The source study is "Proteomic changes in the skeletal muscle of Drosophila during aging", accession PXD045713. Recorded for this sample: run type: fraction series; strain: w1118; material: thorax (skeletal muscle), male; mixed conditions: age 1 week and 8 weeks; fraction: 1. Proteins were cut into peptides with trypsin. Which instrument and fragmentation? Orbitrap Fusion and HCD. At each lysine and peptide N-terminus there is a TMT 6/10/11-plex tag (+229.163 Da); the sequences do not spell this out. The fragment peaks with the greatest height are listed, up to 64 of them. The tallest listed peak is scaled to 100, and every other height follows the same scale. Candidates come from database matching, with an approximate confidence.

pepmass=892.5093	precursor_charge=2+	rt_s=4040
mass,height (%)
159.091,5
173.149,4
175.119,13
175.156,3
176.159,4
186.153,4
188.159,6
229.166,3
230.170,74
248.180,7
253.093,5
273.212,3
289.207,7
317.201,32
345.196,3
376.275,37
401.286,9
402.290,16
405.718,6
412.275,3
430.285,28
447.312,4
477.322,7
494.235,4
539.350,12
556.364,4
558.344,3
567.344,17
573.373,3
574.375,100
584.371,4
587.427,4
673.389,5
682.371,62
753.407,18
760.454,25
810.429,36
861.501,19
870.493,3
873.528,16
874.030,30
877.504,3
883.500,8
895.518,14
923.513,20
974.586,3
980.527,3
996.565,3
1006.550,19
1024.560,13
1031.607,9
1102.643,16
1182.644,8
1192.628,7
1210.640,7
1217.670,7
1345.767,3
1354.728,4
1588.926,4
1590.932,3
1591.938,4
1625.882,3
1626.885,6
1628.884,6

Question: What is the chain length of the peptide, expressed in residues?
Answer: It contains 12 residues.

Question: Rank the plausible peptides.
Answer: SLHDAGITWPTK (confidence 99%)

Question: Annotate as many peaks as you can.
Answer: 159.091 -> imm W | 230.170 -> intact tag | 253.093 -> HD internal | 289.207 -> a1 | 317.201 -> b1 | 376.275 -> y1 | 402.290 -> a2 | 405.718 -> b6 2+ | 412.275 -> b2-H2O | 430.285 -> b2 | 477.322 -> y2 | 539.350 -> a3 | 556.364 -> y3-H2O | 567.344 -> b3 | 574.375 -> y3 | 682.371 -> b4 | 753.407 -> b5 | 760.454 -> y4 | 810.429 -> b6 | 861.501 -> y5 | 883.500 -> prec-H2O 2+ | 895.518 -> a7 | 923.513 -> b7 | 974.586 -> y6 | 996.565 -> a8 | 1006.550 -> b8-H2O | 1024.560 -> b8 | 1031.607 -> y7 | 1102.643 -> y8 | 1182.644 -> a9 | 1192.628 -> b9-H2O | 1210.640 -> b9 | 1217.670 -> y9 | 1354.728 -> y10